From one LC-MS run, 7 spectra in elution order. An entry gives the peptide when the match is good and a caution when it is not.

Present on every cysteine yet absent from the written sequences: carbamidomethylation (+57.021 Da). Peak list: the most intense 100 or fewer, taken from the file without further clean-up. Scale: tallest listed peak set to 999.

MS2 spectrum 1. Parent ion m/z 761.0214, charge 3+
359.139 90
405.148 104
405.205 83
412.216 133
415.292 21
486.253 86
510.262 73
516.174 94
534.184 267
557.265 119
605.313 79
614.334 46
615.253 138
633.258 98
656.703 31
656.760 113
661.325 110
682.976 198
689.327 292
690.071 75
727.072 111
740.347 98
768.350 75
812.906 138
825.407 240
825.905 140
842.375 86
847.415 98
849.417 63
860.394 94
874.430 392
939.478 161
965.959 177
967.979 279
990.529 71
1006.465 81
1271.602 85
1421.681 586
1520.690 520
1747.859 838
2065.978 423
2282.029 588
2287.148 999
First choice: DTMGEVQVPADKYWGAQTER
Chance of being right: 0.90
Other possibilities: none close
Molecular formula: C98H149N27O34S | Mass error: -2.5 ppm | Share of listed intensity explained: 37% | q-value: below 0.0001 | Neutral mass: 2280.042 Da
Explained peaks:
1747.859  y15
1421.681  y12
874.430  y15^2
534.184  b5
615.253  b6-18
412.216  internal-PADK
661.325  y6
405.148  b4
633.258  b6
847.415  y7
516.174  b5-18
860.394  b8
842.375  b8-18
1271.602  b12
405.205  y3

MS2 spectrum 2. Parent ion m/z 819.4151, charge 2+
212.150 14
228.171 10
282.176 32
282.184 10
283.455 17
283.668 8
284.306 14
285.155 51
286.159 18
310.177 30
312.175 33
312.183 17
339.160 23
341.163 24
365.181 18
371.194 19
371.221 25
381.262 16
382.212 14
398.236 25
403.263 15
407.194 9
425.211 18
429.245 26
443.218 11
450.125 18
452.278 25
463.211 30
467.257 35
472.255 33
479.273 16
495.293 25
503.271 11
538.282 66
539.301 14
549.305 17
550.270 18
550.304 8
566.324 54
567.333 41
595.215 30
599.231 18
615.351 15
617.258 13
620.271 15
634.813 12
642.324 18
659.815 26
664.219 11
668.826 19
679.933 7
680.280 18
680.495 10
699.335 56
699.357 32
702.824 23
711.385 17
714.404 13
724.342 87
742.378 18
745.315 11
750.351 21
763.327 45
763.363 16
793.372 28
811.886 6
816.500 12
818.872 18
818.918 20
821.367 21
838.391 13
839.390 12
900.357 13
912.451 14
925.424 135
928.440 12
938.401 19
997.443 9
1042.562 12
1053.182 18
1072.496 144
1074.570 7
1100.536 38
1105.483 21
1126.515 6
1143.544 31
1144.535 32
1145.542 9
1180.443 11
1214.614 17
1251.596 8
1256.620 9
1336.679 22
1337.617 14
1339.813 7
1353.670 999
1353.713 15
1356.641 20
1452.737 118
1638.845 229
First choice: ANVPLAFSNGEIDYK
Chance of being right: 0.99
Other possibilities: none close
Molecular formula: C74H112N18O24 | Mass error: +3.6 ppm | Share of listed intensity explained: 56% | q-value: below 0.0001 | Neutral mass: 1636.816 Da
Explained peaks:
1353.670  y12
1072.496  y9
925.424  y8
1452.737  y13
724.342  y6
538.282  y4
566.324  b6
285.155  b3
1100.536  b11
1143.544  y10
310.177  y2
463.211  y8^2
495.293  b5
821.367  y7-17
668.826  y12-17^2
365.181  b4-17
286.159  b3 iso1
425.211  y3
549.305  b6-17
382.212  b4
838.391  y7
839.390  y7 iso1
407.194  y3-18
1256.620  y11
550.304  b6-17 iso1
1126.515  y10-17

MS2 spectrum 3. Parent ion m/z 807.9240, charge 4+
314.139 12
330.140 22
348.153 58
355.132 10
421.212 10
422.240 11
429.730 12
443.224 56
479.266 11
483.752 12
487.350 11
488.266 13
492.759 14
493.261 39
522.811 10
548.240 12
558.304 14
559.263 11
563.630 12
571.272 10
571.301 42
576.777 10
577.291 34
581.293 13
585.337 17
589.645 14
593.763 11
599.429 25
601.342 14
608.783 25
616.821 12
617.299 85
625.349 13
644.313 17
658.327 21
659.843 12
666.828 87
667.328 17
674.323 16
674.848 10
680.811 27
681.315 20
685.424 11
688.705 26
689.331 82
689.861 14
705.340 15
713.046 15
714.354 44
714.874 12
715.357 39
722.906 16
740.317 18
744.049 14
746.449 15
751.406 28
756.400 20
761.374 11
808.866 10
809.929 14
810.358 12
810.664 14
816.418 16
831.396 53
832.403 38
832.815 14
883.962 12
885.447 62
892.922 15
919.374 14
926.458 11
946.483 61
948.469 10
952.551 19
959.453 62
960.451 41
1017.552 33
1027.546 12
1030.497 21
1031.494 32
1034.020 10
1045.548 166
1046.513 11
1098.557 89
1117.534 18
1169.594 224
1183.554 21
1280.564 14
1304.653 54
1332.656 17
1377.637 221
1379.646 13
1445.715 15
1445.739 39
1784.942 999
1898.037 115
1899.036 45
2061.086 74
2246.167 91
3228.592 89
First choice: VRLTNGNEVNAYIPGEGHNLQEHSIVLVR
Chance of being right: 0.90
Other possibilities: none close
Molecular formula: C140H226N44O44 | Mass error: -4.0 ppm | Share of listed intensity explained: 34% | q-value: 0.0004 | Neutral mass: 3227.667 Da
Explained peaks:
1784.942  y16
1898.037  y17
2246.167  y20
2061.086  y18
1899.036  y17 iso1
751.406  y13^2
599.429  y5
952.551  y8
722.906  y12^2
483.752  b9-17^2
Probable second peptide in the scan: KMNAMISLGVPYSAQDVENAQR [z=3] - y5 617.299, y7 831.396, b9 946.483, y8 959.453, y9 1030.497, b10 1045.548, y12 1377.637

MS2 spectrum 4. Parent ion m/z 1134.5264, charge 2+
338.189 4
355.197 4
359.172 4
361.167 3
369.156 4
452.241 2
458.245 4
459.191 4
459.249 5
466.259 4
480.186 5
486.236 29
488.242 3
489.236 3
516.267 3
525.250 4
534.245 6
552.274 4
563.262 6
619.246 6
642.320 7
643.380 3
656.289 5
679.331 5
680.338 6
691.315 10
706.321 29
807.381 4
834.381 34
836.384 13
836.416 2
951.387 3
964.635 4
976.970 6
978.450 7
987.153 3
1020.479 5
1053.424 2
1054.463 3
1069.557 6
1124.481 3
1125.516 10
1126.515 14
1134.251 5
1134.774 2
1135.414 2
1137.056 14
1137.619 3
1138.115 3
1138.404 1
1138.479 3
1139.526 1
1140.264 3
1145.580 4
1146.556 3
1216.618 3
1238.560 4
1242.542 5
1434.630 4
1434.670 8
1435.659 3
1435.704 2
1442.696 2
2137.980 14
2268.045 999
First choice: MPSAVGYQPTLATEMGAMQER
Chance of being right: 0.60
Other possibilities: none close
Neutral mass: 2267.038 Da
Explained peaks:
2268.045  parent
834.381  b8
706.321  b7
486.236  b5
1125.516  parent-18^2
691.315  y6
1434.670  y13
563.262  y4
976.970  y18^2
1020.479  y19^2
458.245  a5
1145.580  b11
369.156  b4-18
525.250  b6-18
951.387  y8
1216.618  b12

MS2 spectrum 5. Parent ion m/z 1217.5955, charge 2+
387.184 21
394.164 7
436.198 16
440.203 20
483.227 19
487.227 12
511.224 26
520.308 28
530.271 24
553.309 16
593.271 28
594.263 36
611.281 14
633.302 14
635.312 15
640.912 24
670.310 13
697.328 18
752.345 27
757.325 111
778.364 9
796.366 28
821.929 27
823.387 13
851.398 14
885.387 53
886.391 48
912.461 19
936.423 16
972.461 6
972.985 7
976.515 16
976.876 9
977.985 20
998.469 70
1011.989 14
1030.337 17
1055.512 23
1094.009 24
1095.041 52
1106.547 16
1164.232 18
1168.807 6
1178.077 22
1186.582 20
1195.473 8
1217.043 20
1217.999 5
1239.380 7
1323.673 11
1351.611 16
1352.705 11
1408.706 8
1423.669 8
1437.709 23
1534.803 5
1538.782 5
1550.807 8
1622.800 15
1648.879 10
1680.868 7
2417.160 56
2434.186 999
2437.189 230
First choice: TFYAQGQTGQQLLLGAYSAM(+15.99)NR
Chance of being right: 0.90
Other possibilities: none close
Molecular formula: C106H164N30O34S | Mass error: +0.7 ppm | Share of listed intensity explained: 60% | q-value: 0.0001 | Neutral mass: 2433.176 Da
Explained peaks:
2434.186  parent
757.325  y6
998.469  y9
885.387  y8
886.391  y8 iso1
594.263  y5
593.271  b5-18
796.366  b7
530.271  y5-64
483.227  b4
912.461  y17^2
436.198  y3
936.423  b9-18
611.281  b5
1011.989  y19^2
1352.705  y12
778.364  b7-18

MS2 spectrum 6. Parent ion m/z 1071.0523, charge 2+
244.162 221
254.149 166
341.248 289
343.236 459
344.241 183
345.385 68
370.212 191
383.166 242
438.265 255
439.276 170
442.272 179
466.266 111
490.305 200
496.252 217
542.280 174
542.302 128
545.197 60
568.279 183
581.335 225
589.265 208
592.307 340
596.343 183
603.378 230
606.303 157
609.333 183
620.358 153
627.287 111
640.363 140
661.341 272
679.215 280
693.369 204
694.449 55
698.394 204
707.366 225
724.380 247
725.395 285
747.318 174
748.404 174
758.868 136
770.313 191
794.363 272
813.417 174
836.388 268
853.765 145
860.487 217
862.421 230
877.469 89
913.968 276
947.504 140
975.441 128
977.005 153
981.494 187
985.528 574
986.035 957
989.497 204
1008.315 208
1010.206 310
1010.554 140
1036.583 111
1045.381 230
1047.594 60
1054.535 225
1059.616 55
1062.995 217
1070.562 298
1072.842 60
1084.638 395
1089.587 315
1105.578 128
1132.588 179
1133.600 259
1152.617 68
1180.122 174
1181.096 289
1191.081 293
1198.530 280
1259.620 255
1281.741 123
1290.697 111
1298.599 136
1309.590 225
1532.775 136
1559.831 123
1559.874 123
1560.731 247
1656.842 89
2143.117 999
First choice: GNPGGLLNEAIDICNLFVPK
Chance of being right: 0.99
Other possibilities: none close
Molecular formula: C95H153N25O29S | Mass error: -4.0 ppm | Share of listed intensity explained: 23% | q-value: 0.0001 | Neutral mass: 2140.090 Da
Explained peaks:
986.035  y18^2 iso1
985.528  y18^2
343.236  y3
592.307  b7-17
383.166  b5
603.378  y5
244.162  y2
496.252  b6
490.305  y4
344.241  y3 iso1
609.333  b7
977.005  y18-17^2
1532.775  y13
1105.578  y9
877.469  y7

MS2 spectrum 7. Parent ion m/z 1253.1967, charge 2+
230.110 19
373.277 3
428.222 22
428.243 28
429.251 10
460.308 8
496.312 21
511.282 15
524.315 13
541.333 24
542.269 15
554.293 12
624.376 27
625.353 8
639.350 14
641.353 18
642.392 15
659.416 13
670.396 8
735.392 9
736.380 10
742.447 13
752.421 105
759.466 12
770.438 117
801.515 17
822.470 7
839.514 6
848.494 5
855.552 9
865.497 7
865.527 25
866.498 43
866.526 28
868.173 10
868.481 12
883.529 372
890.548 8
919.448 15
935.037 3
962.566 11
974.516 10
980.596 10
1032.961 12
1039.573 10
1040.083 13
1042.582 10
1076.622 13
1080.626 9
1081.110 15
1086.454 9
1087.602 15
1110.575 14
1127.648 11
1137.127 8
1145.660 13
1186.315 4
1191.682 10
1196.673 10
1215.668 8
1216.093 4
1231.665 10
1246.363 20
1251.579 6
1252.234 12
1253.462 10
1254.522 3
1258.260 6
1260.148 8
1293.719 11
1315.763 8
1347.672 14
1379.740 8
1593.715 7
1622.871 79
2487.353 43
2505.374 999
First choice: NTLVITQIPFSTNTSSLIDSILK
Chance of being right: 0.90
Other possibilities: none close
Molecular formula: C112H189N27O37 | Mass error: +2.0 ppm | Share of listed intensity explained: 79% | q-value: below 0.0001 | Neutral mass: 2504.379 Da
Explained peaks:
2505.374  parent
883.529  b8
770.438  b7
752.421  b7-18
1622.871  y15
866.498  b8-17
428.243  b4
866.526  b8-18 iso1
624.376  b6-18
865.527  b8-18
541.333  b5
801.515  y7
642.392  b6
1076.622  y10
524.315  b5-17
742.447  a7
1040.083  y19^2 iso1
1145.660  y21^2
868.481  y16^2
962.566  b9-18
1127.648  b10
1039.573  y19^2
974.516  y18-17^2
1196.673  b11-18
980.596  b9
625.353  b6-17
1137.127  y21-17^2
460.308  y4
373.277  y3

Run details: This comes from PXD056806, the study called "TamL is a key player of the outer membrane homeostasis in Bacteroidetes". Source species: Flavobacterium johnsoniae. Conditions of this sample: medium: CYE medium. The sample was digested using trypsin. Data acquired on timsTOF Pro.